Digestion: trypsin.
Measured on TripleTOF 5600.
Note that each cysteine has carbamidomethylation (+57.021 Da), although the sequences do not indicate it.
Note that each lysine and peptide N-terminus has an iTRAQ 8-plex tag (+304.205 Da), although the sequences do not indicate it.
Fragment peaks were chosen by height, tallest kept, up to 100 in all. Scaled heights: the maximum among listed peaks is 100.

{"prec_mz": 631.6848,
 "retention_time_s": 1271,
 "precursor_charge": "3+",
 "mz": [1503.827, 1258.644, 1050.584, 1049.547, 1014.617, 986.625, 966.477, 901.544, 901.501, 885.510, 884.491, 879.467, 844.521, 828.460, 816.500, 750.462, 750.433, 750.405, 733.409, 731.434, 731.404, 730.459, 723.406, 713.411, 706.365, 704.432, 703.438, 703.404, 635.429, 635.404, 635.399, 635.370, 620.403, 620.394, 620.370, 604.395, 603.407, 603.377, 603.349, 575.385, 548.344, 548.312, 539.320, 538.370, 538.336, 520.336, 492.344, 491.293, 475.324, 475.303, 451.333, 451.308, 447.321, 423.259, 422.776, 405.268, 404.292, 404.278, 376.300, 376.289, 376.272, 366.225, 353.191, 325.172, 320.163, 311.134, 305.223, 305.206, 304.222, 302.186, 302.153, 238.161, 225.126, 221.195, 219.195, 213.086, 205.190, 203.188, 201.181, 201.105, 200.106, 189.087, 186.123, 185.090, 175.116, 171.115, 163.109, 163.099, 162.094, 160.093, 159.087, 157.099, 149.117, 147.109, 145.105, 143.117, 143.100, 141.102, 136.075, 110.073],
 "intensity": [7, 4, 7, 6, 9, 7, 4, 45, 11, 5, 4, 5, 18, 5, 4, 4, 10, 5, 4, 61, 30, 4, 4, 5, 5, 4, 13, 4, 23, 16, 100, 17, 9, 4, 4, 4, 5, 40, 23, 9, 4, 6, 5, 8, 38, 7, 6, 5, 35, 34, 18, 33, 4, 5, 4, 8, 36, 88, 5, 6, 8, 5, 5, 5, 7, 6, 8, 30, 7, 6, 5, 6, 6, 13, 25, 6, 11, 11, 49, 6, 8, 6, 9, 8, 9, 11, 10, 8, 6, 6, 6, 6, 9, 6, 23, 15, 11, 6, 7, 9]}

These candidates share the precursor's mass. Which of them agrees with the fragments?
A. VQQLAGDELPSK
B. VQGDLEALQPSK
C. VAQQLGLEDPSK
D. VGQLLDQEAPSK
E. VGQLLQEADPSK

Selected: C, VAQQLGLEDPSK.

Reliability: almost certain
Marked peaks: 451.308: y1, 538.336: y2, 635.404: y3, 750.433: y4, 879.467: y5, 1049.547: y7, 404.278: b1, 475.324: b2, 603.377: b3, 731.434: b4, 844.521: b5, 901.544: b6, 1014.617: b7, 520.336: y2-H2O, 733.409: y4-NH3, 713.411: b4-H2O, 884.491: b6-NH3, 376.289: a1, 447.321: a2, 575.385: a3, 703.438: a4, 986.625: a7, 704.432: a4 isotope